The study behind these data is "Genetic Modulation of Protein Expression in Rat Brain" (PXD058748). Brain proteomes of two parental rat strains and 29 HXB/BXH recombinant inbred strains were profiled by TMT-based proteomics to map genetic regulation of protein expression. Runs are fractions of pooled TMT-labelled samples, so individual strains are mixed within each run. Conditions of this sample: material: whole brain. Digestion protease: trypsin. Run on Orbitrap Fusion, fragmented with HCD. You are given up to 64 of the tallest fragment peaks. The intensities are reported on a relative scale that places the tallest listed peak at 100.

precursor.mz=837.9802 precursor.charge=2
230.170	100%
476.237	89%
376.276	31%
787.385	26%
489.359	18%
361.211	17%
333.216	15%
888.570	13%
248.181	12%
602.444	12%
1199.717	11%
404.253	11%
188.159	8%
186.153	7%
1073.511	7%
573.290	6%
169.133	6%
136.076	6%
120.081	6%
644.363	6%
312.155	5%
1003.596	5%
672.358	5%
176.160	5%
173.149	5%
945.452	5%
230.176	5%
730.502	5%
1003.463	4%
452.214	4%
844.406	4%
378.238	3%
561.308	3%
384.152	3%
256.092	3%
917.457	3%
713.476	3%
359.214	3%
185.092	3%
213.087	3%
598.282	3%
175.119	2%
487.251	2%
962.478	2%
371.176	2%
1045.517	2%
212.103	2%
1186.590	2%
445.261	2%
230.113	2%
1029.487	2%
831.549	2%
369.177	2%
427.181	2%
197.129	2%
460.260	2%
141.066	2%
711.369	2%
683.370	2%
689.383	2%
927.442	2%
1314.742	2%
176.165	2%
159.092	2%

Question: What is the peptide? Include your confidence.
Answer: (tmt)-MDPVDGTQLLK(tmt) (0.99)

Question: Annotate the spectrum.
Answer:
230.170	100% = tag ion
476.237	89% = b2
376.276	31% = y1
787.385	26% = b5
489.359	18% = y2
361.211	17% = b1
333.216	15% = a1
888.570	13% = y6
248.181	12% = ?
602.444	12% = y3
1199.717	11% = y9
404.253	11% = ?
188.159	8% = ?
186.153	7% = ?
1073.511	7% = b8
573.290	6% = b3
169.133	6% = int. PV-CO
136.076	6% = ?
120.081	6% = ?
644.363	6% = a4
312.155	5% = int. DPV
1003.596	5% = y7
672.358	5% = b4
176.160	5% = ?
173.149	5% = ?
945.452	5% = b7
230.176	5% = ?
730.502	5% = y4
1003.463	4% = ?
452.214	4% = ?
844.406	4% = b6
378.238	3% = ?
561.308	3% = ?
384.152	3% = ?
256.092	3% = ?
917.457	3% = a7
713.476	3% = y4-NH3
359.214	3% = ?
185.092	3% = int. DP-CO
213.087	3% = int. DP
598.282	3% = int. PVDGTQ
175.119	2% = ?
487.251	2% = ?
962.478	2% = ?
371.176	2% = ?
1045.517	2% = a8
212.103	2% = int. TQ-H2O
1186.590	2% = b9
445.261	2% = ?
230.113	2% = int. TQ
1029.487	2% = ?
831.549	2% = y5
369.177	2% = int. PVDG
427.181	2% = int. DPVD
197.129	2% = int. PV
460.260	2% = ?
141.066	2% = ?
711.369	2% = ?
683.370	2% = ?
689.383	2% = ?
927.442	2% = b7-H2O
1314.742	2% = y10
176.165	2% = ?
159.092	2% = ?

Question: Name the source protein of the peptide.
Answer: Metabotropic glutamate receptor 4 (Grm4, P31423), residues 438 to 448.